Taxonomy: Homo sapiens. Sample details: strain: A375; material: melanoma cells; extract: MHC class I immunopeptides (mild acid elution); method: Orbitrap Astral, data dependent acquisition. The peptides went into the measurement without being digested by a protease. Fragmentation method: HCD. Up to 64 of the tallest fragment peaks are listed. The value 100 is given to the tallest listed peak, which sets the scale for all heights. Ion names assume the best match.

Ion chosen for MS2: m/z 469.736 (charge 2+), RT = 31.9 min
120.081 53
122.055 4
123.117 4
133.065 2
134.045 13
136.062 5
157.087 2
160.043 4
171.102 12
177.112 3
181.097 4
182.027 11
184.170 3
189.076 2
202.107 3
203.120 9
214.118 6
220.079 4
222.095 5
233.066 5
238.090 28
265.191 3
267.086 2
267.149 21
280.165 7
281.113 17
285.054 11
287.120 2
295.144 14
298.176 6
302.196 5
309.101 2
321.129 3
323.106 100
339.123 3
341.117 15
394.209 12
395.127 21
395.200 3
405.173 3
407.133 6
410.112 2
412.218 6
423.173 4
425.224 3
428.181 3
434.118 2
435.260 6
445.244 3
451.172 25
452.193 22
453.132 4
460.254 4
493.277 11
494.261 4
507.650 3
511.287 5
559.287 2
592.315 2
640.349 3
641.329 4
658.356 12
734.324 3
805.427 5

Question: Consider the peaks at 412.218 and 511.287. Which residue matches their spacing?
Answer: A residue mass of 99.068, that of valine (V), matches the observed gap of 99.069.

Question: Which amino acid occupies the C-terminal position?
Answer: Aspartate, D.

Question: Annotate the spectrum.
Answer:
- 134.045: y1
- 281.113: y2
- 428.181: y3
- 214.118: b2
- 412.218: b4
- 511.287: b5
- 658.356: b6
- 805.427: b7
- 394.209: b4-18
- 493.277: b5-18
- 494.261: b5-17
- 640.349: b6-18
- 641.329: b6-17
- 280.165: int PTV-18
- 298.176: int PTV
- 445.244: int PTVF
- 592.315: int PTVFF
- 120.081: Imm-F

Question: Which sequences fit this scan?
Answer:
1. VNPTVFFD | firm, 99%

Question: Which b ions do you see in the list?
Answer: b2, b4, b5, b6 and b7.